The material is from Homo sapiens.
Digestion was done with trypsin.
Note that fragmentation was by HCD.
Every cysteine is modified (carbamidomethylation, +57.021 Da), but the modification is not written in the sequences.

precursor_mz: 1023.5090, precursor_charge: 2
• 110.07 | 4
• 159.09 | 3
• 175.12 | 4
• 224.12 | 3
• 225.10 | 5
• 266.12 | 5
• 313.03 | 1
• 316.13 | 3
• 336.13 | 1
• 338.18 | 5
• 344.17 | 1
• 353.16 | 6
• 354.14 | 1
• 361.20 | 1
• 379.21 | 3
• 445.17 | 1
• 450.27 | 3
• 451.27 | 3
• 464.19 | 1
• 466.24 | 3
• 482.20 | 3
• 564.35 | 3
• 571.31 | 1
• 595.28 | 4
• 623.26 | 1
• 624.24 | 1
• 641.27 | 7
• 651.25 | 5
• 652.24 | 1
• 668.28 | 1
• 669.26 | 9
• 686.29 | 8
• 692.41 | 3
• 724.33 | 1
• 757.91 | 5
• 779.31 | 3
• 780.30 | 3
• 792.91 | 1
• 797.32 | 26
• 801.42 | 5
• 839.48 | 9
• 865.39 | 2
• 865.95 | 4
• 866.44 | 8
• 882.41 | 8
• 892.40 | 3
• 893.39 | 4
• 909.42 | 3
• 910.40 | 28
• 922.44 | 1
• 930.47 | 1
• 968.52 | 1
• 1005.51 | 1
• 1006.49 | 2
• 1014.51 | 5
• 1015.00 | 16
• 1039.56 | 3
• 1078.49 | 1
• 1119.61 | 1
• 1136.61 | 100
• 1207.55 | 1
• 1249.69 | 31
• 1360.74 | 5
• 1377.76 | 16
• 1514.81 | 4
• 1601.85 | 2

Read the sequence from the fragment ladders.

Precursor record: m/z 1023.5090 | charge 2+ | neutral mass 2045.003 Da.

The y ladder begins at 19.018 (water plus a proton) and is read from the C-terminus:
y1 175.12: +156.10 = R
y2 338.18: +163.06 = Y
y3 451.27: +113.09 = L/I
y4 564.35: +113.08 = L/I
y5 692.41: +128.06 = Q
y6 839.48: +147.07 = F
y7 968.52: +129.04 = E
y8 1039.56: +71.04 = A
y9 1136.61: +97.05 = P
y10 1249.69: +113.08 = L/I
y11 1377.76: +128.07 = Q
y12 1514.81: +137.05 = H
y13 1601.85: +87.04 = S
How far from the last y ion to MH+? 444.16 = unidentified residues

b series from the N-terminal end, starting value H+ (1.007):
b2 316.13: +315.12 = a gap that may be E + W (this step gives no order)
b3 445.17: +129.04 = E
b5 669.26: +224.09 = a gap that may be H + S (this step gives no order)
b6 797.32: +128.06 = Q
b7 910.40: +113.08 = L/I
b9 1078.49: +168.09 = a gap that may be A + P (this step gives no order)
b10 1207.55: +129.06 = E

These singly charged ions give only part of the sequence: <315.12>ESHQLPAEFQLLYR. Mass does not tell L from I, so L stands for either.

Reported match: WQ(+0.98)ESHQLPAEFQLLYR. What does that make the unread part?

315.12 Da is WQ(+0.98), whose residues add up to 315.122.
Its calculated mass is 2045.001 Da, and the precursor gives 2045.003.

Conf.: high, 99%
Peaks accounted for: y(1) +R 175.12, y(2) +Y 338.18, y(3) +L 451.27, y(4) +L 564.35, y(5) +Q 692.41, y(6) +F 839.48, y(7) +E 968.52, y(8) +A 1039.56, y(9) +P 1136.61, y(10) +L 1249.69, y(11) +Q 1377.76, y(12) +H 1514.81, y(12)^2+ 757.91, y(13) +S 1601.85, y(13)^2+ 801.42, y(14)^2+ +E 865.95, y(15)^2+ +Q(+0.98) 930.47, b(2) +WQ(+0.98) 316.13, b(3) +E 445.17, b(5) +SH 669.26, b(6) +Q 797.32, b(7) +L 910.40, b(9) +PA 1078.49, b(10) +E 1207.55, y(11)-NH3 1360.74, y(13)-NH3^2+ 792.91, b(5)-H2O 651.25, b(5)-NH3 652.24, b(6)-H2O 779.31, b(6)-NH3 780.30, b(7)-H2O 892.40, b(7)-NH3 893.39, a(5) 641.27, a(7) 882.41, parent-H2O^2+ 1014.51, parent-NH3^2+ 1015.00, int SH 225.10, int HQ 266.12, int ESH-H2O 336.13, int SHQ 353.16, int ESH 354.14, int HQL 379.21, int SHQL 466.24, int ESHQ 482.20, immonium H 110.07, immonium W 159.09